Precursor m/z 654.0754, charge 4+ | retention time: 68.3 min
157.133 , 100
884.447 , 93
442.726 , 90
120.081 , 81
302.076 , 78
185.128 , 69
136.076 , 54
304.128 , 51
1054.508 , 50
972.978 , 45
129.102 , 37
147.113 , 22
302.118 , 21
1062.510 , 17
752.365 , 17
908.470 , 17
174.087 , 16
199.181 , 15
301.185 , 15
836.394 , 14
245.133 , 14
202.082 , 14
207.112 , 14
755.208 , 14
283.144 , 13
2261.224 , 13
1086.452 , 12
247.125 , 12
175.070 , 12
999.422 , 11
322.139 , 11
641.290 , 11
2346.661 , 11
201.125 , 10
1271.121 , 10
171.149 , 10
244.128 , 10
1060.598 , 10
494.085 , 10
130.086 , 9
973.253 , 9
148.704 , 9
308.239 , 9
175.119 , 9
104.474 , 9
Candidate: IASSFYEDTLRPSYVPEDKGNPK
Confidence in the match: high
PTMs: none
Chemical formula: C117H177N29O39
Calculated monoisotopic mass: 2612.2758 Da
Matched intensity: 66%
Observed mass: 2612.272 Da
Annotation: 157.133: a2, 884.447: y8, 442.726: y8 2+, 120.081: immonium F, 185.128: b2, 136.076: immonium Y, 304.128: internal SSF-H2O, 1054.508: y18 2+, 972.978: y17 2+, 129.102: y1-H2O, 147.113: y1, 752.365: y19 3+, 908.470: y16 2+, 175.070: internal SS, 322.139: internal SSF, 641.290: internal PEDKGN, 244.128: internal DK, 130.086: y1-NH3

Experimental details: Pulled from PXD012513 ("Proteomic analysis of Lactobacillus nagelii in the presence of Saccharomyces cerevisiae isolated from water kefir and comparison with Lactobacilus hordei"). Recorded for this sample: organism: Liquorilactobacillus hordei; strain: TMW 1.1822; material: whole culture cells; treatment: none (single culture); time: 10 hour; medium: water kefir medium. Digestion enzyme: trypsin. Fragmentation was carried out by HCD, with Q Exactive HF as the instrument.